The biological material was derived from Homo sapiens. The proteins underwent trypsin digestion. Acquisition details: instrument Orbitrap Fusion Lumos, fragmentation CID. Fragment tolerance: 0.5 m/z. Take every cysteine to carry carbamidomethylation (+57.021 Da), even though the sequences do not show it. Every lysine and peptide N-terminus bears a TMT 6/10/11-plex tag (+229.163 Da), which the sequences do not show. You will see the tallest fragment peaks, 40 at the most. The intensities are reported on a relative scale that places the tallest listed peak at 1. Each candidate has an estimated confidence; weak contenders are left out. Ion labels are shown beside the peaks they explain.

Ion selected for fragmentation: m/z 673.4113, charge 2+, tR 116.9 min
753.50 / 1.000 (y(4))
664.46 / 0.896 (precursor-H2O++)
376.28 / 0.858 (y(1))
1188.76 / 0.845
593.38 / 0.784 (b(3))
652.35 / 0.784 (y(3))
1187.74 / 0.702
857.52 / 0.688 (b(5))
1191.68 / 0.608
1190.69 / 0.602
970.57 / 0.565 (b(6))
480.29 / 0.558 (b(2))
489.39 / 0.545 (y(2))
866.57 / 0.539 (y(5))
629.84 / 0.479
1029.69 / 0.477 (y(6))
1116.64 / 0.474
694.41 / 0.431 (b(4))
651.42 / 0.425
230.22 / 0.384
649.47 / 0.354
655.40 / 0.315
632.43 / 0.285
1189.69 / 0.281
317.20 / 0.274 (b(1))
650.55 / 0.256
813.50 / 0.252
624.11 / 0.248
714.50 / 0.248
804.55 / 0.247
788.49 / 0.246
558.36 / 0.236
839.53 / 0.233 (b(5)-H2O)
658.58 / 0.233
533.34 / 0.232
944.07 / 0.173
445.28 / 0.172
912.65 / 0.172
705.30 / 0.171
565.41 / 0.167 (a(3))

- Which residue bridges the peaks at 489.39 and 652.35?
  Delta = 162.96; match: tyrosine (Y) (residue mass 163.06).

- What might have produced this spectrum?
  1. SYLTYIK 99%